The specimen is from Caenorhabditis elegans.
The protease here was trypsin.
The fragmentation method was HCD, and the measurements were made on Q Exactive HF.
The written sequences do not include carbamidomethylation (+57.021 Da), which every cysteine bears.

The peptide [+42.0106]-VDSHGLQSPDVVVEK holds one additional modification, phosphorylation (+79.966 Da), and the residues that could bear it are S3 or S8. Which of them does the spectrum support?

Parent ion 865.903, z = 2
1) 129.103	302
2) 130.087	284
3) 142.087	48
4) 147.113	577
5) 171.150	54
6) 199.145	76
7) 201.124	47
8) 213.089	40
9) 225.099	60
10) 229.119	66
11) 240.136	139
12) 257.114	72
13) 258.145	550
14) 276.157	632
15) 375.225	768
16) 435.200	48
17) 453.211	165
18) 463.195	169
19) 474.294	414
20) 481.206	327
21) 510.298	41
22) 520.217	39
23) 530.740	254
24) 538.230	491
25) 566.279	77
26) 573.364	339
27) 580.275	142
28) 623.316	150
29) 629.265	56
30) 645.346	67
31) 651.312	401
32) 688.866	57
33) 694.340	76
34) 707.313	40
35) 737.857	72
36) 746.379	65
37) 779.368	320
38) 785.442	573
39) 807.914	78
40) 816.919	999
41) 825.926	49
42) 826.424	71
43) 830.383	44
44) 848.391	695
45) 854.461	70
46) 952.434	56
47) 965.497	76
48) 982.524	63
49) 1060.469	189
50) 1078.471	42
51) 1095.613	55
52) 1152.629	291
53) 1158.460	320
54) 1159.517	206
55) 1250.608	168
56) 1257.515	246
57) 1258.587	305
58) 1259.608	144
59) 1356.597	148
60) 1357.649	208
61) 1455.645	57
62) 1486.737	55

S8 is the site: [+42.0106]-VDSHGLQS[+79.9663]PDVVVEK. On the basis of b4 at 481.206, b5 at 538.230 and b6 at 651.312, the site that fits is S8, not S3.

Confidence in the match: 0.99
Marked peaks: 147.113 is y1, 276.157 is y2, 375.225 is y3, 474.294 is y4, 573.364 is y5, 785.442 is y7, 952.434 is y8, 1250.608 is y11, 694.340 is y12 2+, 737.857 is y13 2+, 142.087 is b1, 257.114 is b2, 481.206 is b4, 538.230 is b5, 651.312 is b6, 779.368 is b7, 1158.460 is b10, 1257.515 is b11, 629.265 is b11 2+, 1356.597 is b12, 1455.645 is b13, 129.103 is y1-H2O, 130.087 is y1-NH3, 258.145 is y2-H2O, 854.461 is y8-H3PO4, 982.524 is y9-H3PO4, 1095.613 is y10-H3PO4, 1152.629 is y11-H3PO4, 645.346 is y12-H3PO4 2+, 688.866 is y13-H3PO4 2+, 746.379 is y14-H3PO4 2+, 463.195 is b4-H2O, 520.217 is b5-H2O, 848.391 is b8-H3PO4, 1060.469 is b10-H3PO4, 530.740 is b10-H3PO4 2+, 580.275 is b11-H3PO4 2+, 1486.737 is b14-H3PO4, 229.119 is a2, 453.211 is a4, 623.316 is a6, 816.919 is prec-H3PO4 2+, 171.150 is internal VV-CO, 199.145 is internal VV, 213.089 is internal PD, 225.099 is internal SH, 510.298 is internal PDVVV